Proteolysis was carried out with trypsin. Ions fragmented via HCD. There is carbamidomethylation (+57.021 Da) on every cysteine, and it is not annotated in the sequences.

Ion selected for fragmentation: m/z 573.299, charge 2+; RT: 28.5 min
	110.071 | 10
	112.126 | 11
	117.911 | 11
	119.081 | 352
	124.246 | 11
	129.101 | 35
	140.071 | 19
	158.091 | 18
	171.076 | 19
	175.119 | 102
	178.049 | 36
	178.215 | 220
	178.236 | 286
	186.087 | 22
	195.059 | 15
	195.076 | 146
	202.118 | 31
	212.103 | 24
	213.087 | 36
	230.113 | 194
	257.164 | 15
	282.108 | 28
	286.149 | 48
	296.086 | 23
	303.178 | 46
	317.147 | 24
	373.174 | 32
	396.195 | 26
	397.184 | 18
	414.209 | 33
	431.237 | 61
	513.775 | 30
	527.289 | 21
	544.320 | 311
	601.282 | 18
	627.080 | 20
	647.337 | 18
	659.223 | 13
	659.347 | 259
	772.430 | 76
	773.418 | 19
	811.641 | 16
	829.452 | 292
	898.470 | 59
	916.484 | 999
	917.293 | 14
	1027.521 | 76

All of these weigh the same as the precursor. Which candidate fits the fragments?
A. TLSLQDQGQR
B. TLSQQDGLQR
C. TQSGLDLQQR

Candidate C: TQSGLDLQQR. b and y ions matched to peaks: 2 for A, 2 for B and 10 for C.

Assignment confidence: very high, 99%
Annotated peaks: 916.484 [y8], 544.320 [y4], 829.452 [y7], 659.347 [y5], 230.113 [b2], 175.119 [y1], 772.430 [y6], 1027.521 [y9-NH3], 431.237 [y3], 898.470 [y8-H2O], 286.149 [y2-NH3], 303.178 [y2], 213.087 [b2-NH3], 414.209 [y3-NH3], 373.174 [internal SGLD], 202.118 [a2], 513.775 [y9-H2O++], 212.103 [b2-H2O], 317.147 [b3], 527.289 [y4-NH3], 158.091 [y1-NH3]